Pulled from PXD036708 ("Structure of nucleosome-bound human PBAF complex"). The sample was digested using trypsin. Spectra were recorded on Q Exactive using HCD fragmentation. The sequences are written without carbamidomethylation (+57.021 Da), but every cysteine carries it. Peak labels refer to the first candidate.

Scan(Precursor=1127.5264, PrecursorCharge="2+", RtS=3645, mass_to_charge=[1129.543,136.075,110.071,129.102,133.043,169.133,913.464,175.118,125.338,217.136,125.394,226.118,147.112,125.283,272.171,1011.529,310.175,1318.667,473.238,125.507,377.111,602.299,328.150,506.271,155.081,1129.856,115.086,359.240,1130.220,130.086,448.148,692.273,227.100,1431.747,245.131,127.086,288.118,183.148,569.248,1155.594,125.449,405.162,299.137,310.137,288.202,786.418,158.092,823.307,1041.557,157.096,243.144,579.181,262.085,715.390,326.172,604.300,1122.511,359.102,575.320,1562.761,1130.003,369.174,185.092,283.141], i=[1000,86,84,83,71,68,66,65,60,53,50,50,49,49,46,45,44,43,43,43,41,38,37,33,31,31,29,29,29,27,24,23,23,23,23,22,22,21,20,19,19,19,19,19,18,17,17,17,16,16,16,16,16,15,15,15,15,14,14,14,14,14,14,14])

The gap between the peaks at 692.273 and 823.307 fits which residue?
The gap is 131.034, which matches methionine (M), residue mass 131.040.

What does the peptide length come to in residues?
Residues: 18.

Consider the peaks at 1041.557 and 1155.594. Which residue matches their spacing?
Difference 114.037, in line with asparagine (N) (residue mass 114.043).

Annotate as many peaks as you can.
147.112 → y1
310.175 → y2
473.238 → y3
913.464 → y7
1041.557 → y8
1155.594 → y9
1318.667 → y10
1431.747 → y11
245.131 → b2
405.162 → b3
692.273 → b6
823.307 → b7
129.102 → y1-H2O
130.086 → y1-NH3
217.136 → a2
133.043 → immonium C(cam)
136.075 → immonium Y

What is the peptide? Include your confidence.
LMCTN[+0.9840]AMIYNKPETIYYK
Certainty: 0.90

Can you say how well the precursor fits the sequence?
The computed m/z is 1127.5333; the error is therefore -6.1 ppm.

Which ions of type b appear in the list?
b2, b3, b6 and b7.

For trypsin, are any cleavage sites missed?
Zero.

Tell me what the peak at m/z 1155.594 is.
The peak at m/z 1155.594 belongs to y9, i.e. the last 9 residues (NKPETIYYK), charge 1+.